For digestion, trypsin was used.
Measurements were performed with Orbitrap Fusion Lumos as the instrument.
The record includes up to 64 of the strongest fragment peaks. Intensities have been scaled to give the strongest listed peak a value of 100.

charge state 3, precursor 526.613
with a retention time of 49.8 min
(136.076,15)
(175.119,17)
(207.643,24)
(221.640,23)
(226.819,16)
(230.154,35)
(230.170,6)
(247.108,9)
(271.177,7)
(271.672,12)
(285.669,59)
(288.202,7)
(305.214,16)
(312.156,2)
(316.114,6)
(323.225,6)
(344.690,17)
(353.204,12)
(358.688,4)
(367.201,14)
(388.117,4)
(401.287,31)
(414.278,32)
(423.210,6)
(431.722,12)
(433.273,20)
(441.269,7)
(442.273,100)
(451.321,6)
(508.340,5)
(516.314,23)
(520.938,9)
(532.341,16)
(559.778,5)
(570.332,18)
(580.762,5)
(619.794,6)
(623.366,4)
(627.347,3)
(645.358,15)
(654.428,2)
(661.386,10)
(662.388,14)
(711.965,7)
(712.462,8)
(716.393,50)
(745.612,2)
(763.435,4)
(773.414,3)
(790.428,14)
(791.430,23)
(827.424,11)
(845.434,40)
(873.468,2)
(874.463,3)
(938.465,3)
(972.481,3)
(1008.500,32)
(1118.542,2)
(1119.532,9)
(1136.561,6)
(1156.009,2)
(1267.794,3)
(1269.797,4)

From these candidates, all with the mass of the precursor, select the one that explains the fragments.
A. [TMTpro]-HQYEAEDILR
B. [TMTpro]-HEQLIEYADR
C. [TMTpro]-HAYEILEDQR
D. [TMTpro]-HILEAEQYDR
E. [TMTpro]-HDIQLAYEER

A
Matched b and y ions per candidate: 15 for A, 4 for B, 5 for C, 4 for D and 4 for E.

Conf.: very high, 99%
Fragment annotation: 136.076 = Imm-Y; 175.119 = y1+; 221.640 = b1++; 271.177 = y2-NH3+; 285.669 = b2++; 288.202 = y2+; 305.214 = cleaved tag; 316.114 = int(AED); 358.688 = b3-NH3++; 367.201 = b3++; 401.287 = y3+; 414.278 = a1+; 423.210 = b4-NH3++; 431.722 = b4++; 442.273 = b1+; 516.314 = y4+; 520.938 = p-NH3+++; 559.778 = y9-H2O++; 570.332 = b2+; 580.762 = b7-NH3++; 627.347 = y5-H2O+; 645.358 = y5+; 716.393 = y6+; 827.424 = y7-H2O+; 845.434 = y7+; 1008.500 = y8+; 1118.542 = y9-H2O+; 1119.532 = y9-NH3+; 1136.561 = y9+